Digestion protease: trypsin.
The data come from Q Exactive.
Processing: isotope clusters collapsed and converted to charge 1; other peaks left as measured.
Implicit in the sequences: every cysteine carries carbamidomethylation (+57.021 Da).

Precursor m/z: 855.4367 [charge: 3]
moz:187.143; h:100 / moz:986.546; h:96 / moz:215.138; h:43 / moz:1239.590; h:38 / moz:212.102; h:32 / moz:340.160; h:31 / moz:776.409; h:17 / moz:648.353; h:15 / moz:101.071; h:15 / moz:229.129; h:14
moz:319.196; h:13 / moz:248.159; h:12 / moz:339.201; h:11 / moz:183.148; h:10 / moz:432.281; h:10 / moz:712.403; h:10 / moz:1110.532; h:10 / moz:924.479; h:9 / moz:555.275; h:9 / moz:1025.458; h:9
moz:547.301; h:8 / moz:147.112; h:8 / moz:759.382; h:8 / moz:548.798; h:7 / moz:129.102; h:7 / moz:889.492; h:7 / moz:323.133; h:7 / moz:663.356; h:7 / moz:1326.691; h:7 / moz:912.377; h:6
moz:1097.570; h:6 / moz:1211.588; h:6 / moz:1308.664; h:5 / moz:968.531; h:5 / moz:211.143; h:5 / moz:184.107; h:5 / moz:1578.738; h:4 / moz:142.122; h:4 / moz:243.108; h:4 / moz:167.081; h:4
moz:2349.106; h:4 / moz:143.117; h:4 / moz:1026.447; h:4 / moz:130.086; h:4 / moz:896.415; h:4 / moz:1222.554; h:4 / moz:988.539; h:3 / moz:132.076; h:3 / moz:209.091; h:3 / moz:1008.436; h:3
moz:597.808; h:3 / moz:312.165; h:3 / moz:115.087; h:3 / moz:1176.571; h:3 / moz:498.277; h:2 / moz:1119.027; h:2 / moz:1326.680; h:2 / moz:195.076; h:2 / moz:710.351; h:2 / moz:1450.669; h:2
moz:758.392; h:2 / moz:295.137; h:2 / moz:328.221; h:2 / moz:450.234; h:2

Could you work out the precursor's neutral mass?
2563.288 Da, the result of (m/z minus 1.00728) times 3.

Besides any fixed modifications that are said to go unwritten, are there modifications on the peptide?
No, there is none to report.

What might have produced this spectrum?
1) TIINNRPDGEEPNQPLQTDIATK (0.99)

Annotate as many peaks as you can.
mz,ion
101.071,immonium Q
129.102,y1-H2O+
130.086,y1-NH3+
147.112,y1+
183.148,PL-CO internal
184.107,PN-CO internal
187.143,a2+
211.143,PL internal
212.102,PN internal
215.138,b2+
243.108,NQ internal
248.159,y2+
319.196,y3+
328.221,b3+
339.201,QPL internal
340.160,PNQ internal
432.281,y4+
498.277,INNR internal
547.301,y5+
548.798,y10-H2O++
555.275,PLQTD internal
648.353,y6+
663.356,y12++
712.403,b6+
758.392,y7-H2O+
759.382,y7-NH3+
776.409,y7+
889.492,y8+
924.479,b8+
968.531,y9-H2O+
986.546,y9+
1097.570,y10-NH3+
1110.532,b10+
1119.027,y20++
1211.588,a11+
1222.554,b11-NH3+
1239.590,b11+
1308.664,y12-NH3+
1450.669,b13+
1578.738,b14+